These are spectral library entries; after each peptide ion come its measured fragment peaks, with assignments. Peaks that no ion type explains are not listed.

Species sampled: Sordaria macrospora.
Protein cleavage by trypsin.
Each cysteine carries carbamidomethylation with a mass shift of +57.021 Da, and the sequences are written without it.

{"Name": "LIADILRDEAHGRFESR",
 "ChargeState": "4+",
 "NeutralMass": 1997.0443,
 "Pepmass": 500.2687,
 "mz_array": [175.119, 199.180, 227.175, 262.151, 300.156, 529.276, 544.764, 591.299, 602.274, 628.992, 671.814, 728.363, 871.417, 959.481, 1070.515, 1700.854, 1884.961],
 "intensity_array": [52, 422, 76, 158, 13, 279, 76, 1000, 30, 85, 24, 62, 22, 88, 21, 149, 477],
 "annotation": ["y1", "a2", "b2", "y2", "internal IAD", "y13(3+)", "y9(2+)", "y15(3+)", "y10(2+)", "y16(3+)", "y11-NH3(2+)", "y12-NH3(2+)", "y7-NH3", "y8", "y9-H2O", "y14", "y16"]}
Assignment confidence: 99%

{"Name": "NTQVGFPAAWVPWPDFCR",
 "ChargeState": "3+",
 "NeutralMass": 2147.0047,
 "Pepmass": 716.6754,
 "mz_array": [159.091, 169.097, 175.119, 188.102, 216.097, 240.134, 256.144, 258.123, 284.138, 326.145, 344.155, 426.214, 443.226, 482.217, 525.281, 629.305, 630.296, 647.316, 677.267, 694.297, 798.381, 868.428, 869.419, 880.373, 886.440, 960.396, 977.427, 1054.493, 1072.512, 1076.492],
 "intensity_array": [285, 14, 18, 11, 19, 35, 87, 13, 92, 16, 32, 49, 31, 129, 25, 29, 61, 58, 30, 396, 14, 27, 59, 47, 94, 25, 1000, 19, 23, 36],
 "annotation": ["imm W", "internal PA", "y1", "a2", "b2", "internal PAA", "internal PW-CO", "internal AW", "internal PW", "b3-H2O", "b3", "internal PAAW", "b4", "y3", "internal PAAWV", "b6-H2O", "b6-NH3", "b6", "y5-NH3", "y5", "b8-NH3", "b9-H2O", "b9-NH3", "y6", "b9", "y7-NH3", "y7", "b10-H2O", "b10", "y8"]}
Assignment confidence: 99%